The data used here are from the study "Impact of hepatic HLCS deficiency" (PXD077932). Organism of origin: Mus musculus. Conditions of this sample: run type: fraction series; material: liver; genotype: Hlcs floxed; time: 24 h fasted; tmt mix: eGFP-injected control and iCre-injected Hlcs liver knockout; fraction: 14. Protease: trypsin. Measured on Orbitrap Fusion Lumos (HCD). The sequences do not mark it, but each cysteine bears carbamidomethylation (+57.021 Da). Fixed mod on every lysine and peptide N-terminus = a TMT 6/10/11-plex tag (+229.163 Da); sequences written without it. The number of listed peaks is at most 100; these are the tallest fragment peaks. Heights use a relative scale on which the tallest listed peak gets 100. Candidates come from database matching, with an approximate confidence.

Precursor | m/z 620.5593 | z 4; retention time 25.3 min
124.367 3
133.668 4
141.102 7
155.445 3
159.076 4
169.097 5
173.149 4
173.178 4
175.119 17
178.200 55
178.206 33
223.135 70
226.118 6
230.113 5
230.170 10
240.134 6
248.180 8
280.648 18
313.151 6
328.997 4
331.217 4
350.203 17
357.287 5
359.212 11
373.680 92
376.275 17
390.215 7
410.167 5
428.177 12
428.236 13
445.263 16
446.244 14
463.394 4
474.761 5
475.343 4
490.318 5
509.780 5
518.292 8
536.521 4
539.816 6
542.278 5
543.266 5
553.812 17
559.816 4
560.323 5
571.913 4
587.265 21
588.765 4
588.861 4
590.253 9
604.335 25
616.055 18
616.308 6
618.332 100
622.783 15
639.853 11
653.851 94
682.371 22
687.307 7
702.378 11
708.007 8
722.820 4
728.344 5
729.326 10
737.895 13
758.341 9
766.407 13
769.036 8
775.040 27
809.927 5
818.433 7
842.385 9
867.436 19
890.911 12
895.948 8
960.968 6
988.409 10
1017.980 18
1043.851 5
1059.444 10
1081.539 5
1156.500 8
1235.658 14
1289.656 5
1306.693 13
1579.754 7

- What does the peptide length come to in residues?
  It contains 23 residues.

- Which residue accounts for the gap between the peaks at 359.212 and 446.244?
  Observed difference: 87.032. Matching residue: serine (S). Residue mass: 87.032.

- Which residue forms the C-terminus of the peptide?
  R, arginine.

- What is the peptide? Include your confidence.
  1. ESPRPPAAAEAPAGSDGEDGGRR (99%)

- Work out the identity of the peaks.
  618.332 [b10^2+], 653.851 [b11^2+], 373.680 [y7^2+], 223.135 [y4^2+], 682.371 [b4-NH3], 587.265 [y12^2+], 867.436 [b16^2+], 616.055 [precursor-H2O^4+], 1017.980 [b19^2+], 280.648 [y5^2+], 553.812 [b9^2+], 175.119 [y1], 350.203 [b4^2+], 445.263 [y4], 622.783 [y13^2+], 1235.658 [b10], 446.244 [b2], 1306.693 [b11], 428.236 [b2-H2O], 737.895 [b13^2+], 766.407 [b14^2+], 890.911 [y19^2+], 428.177 [int. PAGSD], 359.212 [b1], 702.378 [b12^2+], 988.409 [y10-NH3], 1059.444 [y11-NH3], 230.170 [cleaved tag], 729.326 [y7-NH3], 842.385 [y18^2+], 758.341 [y16^2+], 1156.500 [y12-NH3], 895.948 [b17^2+], 518.292 [b8^2+], 769.036 [b22^3+], 141.102 [int. PA-CO], 390.215 [b5-NH3^2+], 687.307 [y14^2+], 616.308 [precursor-H2O^4+ isotope], 226.118 [int. PAG], 240.134 [int. PAA], 313.151 [int. PAGS], 543.266 [y5-NH3], 509.780 [b8-NH3^2+], 728.344 [y7-H2O], 169.097 [int. PA], 1289.656 [b11-NH3], 809.927 [b15^2+], 542.278 [y5-H2O], 722.820 [y15^2+], 331.217 [y2]

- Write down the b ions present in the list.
  b1, b2, b4, b8, b9, b10, b11, b12, b13, b14, b15, b16, b17, b19 and b22.

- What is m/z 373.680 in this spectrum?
  m/z 373.680 corresponds to y7^2+, i.e. the last 7 residues (GEDGGRR), charge 2+.

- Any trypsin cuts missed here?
  1, C-terminal to R22.